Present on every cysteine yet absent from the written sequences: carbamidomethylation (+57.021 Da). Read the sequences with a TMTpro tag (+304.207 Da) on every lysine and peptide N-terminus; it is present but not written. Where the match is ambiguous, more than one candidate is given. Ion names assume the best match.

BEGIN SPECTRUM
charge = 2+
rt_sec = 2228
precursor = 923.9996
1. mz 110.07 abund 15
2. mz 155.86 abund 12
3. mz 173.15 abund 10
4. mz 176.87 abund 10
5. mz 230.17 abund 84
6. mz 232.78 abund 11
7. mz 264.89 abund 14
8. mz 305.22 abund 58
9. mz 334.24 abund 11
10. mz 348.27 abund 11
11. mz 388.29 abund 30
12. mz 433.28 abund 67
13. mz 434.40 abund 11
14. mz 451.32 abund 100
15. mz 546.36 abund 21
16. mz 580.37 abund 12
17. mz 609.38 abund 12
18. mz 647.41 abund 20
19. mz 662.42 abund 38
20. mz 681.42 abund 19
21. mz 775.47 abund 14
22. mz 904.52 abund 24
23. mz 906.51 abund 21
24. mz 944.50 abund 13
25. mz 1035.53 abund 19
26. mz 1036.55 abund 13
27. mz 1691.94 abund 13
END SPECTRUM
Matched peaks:
m/z 305.22: intact tag
m/z 433.28: b(1)
m/z 451.32: y(1)
m/z 546.36: b(2)
m/z 580.37: y(2)
m/z 647.41: b(3)
m/z 681.42: y(3)
m/z 775.47: b(4)
m/z 904.52: b(5)
Call: QLTQEMMTEK (very strong, 99%)
Modifications: only the fixed ones
Molecular formula: C66[13C]14H137N15[15N]4O25S2
Calculated monoisotopic mass: 1845.9826 Da
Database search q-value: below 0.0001
Organism: Mus musculus
Residues whose order the peaks leave open: none

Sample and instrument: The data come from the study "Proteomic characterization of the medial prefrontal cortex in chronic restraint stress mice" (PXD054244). The specimen is from Mus musculus. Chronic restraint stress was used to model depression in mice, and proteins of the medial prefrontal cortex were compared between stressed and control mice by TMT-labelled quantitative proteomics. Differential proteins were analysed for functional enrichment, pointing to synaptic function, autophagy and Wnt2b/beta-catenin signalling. The sample: material: medial prefrontal cortex. Cleavage enzyme: trypsin. For these measurements the instrument was Orbitrap Fusion Lumos.